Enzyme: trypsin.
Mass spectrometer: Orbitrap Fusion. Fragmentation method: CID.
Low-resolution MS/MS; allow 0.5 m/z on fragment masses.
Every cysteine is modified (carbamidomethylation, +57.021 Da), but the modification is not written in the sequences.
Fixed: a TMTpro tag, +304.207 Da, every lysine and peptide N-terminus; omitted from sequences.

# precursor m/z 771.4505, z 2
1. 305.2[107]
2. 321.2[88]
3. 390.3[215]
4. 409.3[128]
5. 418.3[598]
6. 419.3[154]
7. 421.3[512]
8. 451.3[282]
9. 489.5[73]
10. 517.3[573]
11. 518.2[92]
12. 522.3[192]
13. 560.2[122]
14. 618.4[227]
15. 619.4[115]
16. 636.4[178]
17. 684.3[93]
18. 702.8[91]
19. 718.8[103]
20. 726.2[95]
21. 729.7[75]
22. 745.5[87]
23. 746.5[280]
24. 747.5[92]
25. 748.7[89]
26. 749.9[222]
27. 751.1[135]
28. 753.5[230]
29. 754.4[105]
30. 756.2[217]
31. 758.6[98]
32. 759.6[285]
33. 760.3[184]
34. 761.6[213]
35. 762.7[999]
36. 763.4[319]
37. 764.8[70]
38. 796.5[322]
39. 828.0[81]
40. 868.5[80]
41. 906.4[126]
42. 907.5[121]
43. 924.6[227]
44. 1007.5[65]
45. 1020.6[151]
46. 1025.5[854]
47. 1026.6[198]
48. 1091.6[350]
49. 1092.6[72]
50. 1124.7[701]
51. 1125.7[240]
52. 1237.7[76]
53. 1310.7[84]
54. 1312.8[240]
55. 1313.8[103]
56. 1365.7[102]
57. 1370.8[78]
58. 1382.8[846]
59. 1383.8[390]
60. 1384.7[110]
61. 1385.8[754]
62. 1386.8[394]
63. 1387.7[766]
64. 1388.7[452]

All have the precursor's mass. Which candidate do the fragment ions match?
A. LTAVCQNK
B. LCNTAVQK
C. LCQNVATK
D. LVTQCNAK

Candidate D.

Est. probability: 99%
Fragment matches:
| m/z | ion |
|---|---|
| 390.3 | a1 |
| 418.3 | b1 |
| 419.3 | b1 13C |
| 451.3 | y1 |
| 489.5 | a2 |
| 517.3 | b2 |
| 518.2 | b2 13C |
| 522.3 | y2 |
| 618.4 | b3 |
| 636.4 | y3 |
| 746.5 | b4 |
| 747.5 | b4 13C |
| 762.7 | precursor-H2O^2+ |
| 796.5 | y4 |
| 906.4 | b5 |
| 924.6 | y5 |
| 1007.5 | y6-H2O |
| 1020.6 | b6 |
| 1025.5 | y6 |
| 1026.6 | y6 13C |
| 1091.6 | b7 |
| 1092.6 | b7 13C |
| 1124.7 | y7 |
| 1125.7 | y7 13C |